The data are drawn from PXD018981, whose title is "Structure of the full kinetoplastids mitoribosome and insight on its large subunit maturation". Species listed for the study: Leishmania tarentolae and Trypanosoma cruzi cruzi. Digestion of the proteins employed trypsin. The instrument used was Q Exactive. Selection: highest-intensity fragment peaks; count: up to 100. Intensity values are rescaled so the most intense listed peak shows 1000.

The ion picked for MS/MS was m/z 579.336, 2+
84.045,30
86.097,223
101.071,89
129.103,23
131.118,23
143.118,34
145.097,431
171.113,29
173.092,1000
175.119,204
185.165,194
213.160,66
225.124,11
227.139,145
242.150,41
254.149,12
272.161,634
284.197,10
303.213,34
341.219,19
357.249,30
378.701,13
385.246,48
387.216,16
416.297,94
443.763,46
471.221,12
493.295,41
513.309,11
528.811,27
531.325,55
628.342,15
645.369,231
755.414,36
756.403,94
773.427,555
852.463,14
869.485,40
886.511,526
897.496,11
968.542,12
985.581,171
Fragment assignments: 175.12: y1 +R, 303.21: y2 +K, 416.30: y3 +L, 531.33: y4 +D, 645.37: y5 +N, 773.43: y6 +Q, 387.22: y6++, 886.51: y7 +I, 443.76: y7++, 985.58: y8 +V, 493.30: y8++, 528.81: y9++ +A, 173.09: b2 +TA, 272.16: b3 +V, 385.25: b4 +I, 513.31: b5 +Q, 628.34: y5-NH3, 755.41: y6-H2O, 756.40: y6-NH3, 378.70: y6-NH3++, 869.49: y7-NH3, 968.54: y8-NH3, 254.15: b3-H2O, 145.10: a2, 357.25: a4, 143.12: AV-CO internal, 171.11: AV internal, 185.17: VI-CO internal, 213.16: VI internal, 242.15: IQ internal, 284.20: AVI internal, 341.22: VIQ internal, 471.22: IQND internal, 84.05: immonium Q-NH3, 86.10: immonium L/I, 101.07: immonium Q
Best hit: TAVIQNDLKR - 99%
PTMs: none; Elemental formula: C49H88N16O16; Backbone bonds with an ion: 9 of 9; From protein: Uncharacterized protein (LtaPh_2211700, A0A640KGL0); Protein's organism: Leishmania tarentolae; Neutral mass: 1156.657 Da; Residues the ladder does not order: none